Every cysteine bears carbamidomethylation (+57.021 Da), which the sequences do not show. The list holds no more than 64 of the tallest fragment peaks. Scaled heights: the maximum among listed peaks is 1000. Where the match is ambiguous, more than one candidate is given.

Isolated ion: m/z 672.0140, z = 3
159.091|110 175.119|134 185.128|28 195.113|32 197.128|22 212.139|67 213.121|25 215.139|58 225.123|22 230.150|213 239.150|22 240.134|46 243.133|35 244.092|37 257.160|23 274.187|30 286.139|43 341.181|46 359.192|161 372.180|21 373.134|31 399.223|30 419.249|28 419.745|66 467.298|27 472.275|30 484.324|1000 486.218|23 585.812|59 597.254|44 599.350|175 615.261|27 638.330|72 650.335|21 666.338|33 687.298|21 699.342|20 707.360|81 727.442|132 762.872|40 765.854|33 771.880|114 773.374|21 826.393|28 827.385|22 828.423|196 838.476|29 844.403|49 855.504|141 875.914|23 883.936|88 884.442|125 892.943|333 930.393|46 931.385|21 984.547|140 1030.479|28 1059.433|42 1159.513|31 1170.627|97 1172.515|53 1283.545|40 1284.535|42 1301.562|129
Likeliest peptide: TKEIENEWEQKDPLVR
Confidence in the match: 0.99
Calculated monoisotopic mass: 2013.0167 Da | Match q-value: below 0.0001 | Protein's organism: Bacillus atrophaeus | Observed mass: 2013.020 Da | Residues the ladder does not order: P13-L14
Labelled peaks:
m/z 175.119: y1
m/z 274.187: y2
m/z 484.324: y4
m/z 599.350: y5
m/z 727.442: y6
m/z 855.504: y7
m/z 984.547: y8
m/z 1170.627: y9
m/z 585.812: y9++
m/z 650.335: y10++
m/z 707.360: y11++
m/z 771.880: y12++
m/z 828.423: y13++
m/z 892.943: y14++
m/z 638.330: y15+++
m/z 230.150: b2
m/z 359.192: b3
m/z 472.275: b4
m/z 844.403: b7
m/z 1030.479: b8
m/z 765.854: b12++
m/z 257.160: y2-NH3
m/z 467.298: y4-NH3
m/z 838.476: y7-NH3
m/z 419.249: y7-H2O++
m/z 419.745: y7-NH3++
m/z 762.872: y12-H2O++
m/z 883.936: y14-H2O++
m/z 212.139: b2-H2O
m/z 213.121: b2-NH3
m/z 341.181: b3-H2O
m/z 826.393: b7-H2O
m/z 699.342: b11-H2O++
m/z 666.338: parent-NH3+++
m/z 215.139: int. EI-CO
m/z 225.123: int. EI-H2O
m/z 243.133: int. EI
m/z 244.092: int. EN
m/z 373.134: int. ENE
m/z 486.218: int. EIEN
m/z 159.091: immonium W
m/z 884.442: y14-H2O++ isotope

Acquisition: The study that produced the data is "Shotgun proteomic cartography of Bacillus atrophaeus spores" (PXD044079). The analysed material came from Bacillus atrophaeus ATCC 9372. Peptides were generated by digestion with trypsin. Instrument: Q Exactive HF.